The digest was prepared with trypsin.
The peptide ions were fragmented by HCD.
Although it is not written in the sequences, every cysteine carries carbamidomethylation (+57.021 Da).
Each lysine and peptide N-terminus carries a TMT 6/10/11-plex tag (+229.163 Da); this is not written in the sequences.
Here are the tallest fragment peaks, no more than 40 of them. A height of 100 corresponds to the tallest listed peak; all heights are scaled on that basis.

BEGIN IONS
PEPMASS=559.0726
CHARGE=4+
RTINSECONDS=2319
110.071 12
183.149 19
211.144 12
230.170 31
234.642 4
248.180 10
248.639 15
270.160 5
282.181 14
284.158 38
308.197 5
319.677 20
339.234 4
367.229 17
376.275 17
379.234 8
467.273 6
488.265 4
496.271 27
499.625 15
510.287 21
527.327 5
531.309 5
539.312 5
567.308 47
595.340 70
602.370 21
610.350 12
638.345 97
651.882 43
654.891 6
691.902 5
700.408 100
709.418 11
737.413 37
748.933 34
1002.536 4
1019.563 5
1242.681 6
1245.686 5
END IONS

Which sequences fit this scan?
HEAAVPPLAVSSSRPEK (secure)

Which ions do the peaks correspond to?
110.071: imm. H
183.149: internal PL-CO
211.144: internal PL
230.170: tag ion
248.639: b2^2+
282.181: internal PLA
284.158: b3^2+
308.197: internal PPL
319.677: b4^2+
339.234: a1
367.229: b1
376.275: y1
379.234: internal PPLA
467.273: y11^3+
496.271: b2
499.625: y12^3+
510.287: y7^2+
539.312: a3
567.308: b3
595.340: y9^2+
602.370: y3
610.350: a4
638.345: b4
651.882: y10^2+
700.408: y11^2+
709.418: a5
737.413: b5
748.933: y12^2+
1002.536: y7-NH3
1019.563: y7

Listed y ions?
y1, y3, y7, y9, y10, y11 and y12.

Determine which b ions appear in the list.
b1, b2, b3, b4 and b5.

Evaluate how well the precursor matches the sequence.
The calculated value is m/z 559.0731, and the resulting error is -0.9 ppm.